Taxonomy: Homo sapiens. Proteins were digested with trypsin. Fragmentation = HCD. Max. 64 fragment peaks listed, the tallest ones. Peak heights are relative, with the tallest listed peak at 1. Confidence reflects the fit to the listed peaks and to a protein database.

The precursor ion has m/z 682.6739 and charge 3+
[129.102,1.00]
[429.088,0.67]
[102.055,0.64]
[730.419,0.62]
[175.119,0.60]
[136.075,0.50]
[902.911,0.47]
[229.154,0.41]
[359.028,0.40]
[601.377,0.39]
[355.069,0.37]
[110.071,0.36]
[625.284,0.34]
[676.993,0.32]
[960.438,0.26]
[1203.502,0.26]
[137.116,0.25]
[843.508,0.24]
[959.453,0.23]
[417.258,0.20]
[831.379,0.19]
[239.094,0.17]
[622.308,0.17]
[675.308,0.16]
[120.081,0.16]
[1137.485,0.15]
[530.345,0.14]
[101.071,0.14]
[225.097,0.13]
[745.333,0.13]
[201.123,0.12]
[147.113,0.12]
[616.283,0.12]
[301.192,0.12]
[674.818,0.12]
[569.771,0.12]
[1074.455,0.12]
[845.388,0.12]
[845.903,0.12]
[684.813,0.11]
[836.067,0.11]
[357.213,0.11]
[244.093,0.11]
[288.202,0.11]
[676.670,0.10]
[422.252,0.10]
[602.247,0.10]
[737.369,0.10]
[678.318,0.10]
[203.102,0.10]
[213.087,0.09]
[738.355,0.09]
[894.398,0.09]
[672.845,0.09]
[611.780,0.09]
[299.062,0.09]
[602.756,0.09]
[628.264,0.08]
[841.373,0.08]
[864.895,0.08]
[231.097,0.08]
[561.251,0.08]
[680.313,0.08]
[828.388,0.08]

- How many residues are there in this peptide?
  17 amino acid residues.

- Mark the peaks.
  147.113 y1 +K; 417.258 y3 +NR; 530.345 y4 +I; 601.377 y5 +A; 301.192 y5++; 730.419 y6 +E; 843.508 y7 +L; 422.252 y7++; 672.845 y11++; 737.369 y12++ +E; 845.388 y14++ +SE; 902.911 y15++ +D; 959.453 y16++ +I; 357.213 b3 +KID; 831.379 b7; 1074.455 b9 +EN; 1203.502 b10 +E; 602.247 b10++; 129.102 y1-H2O; 894.398 y15-NH3++; 676.670 precursor-H2O+++; 676.993 precursor-NH3+++; 102.055 immonium E

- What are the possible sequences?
  KIDSEEEENELEAINRK
ID confidence: 0.99
Other candidates: nothing close

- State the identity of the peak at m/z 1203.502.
  That peak, m/z 1203.502, is b10: the first 10 residues (KIDSEEEENE), charge 1+.

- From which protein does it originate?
  Kinesin-like protein KIF13A (KIF13A, Q9H1H9), residues 1526 to 1542.

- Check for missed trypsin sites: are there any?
  2 (after K1 and R16).

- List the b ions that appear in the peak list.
  b3, b7, b9 and b10.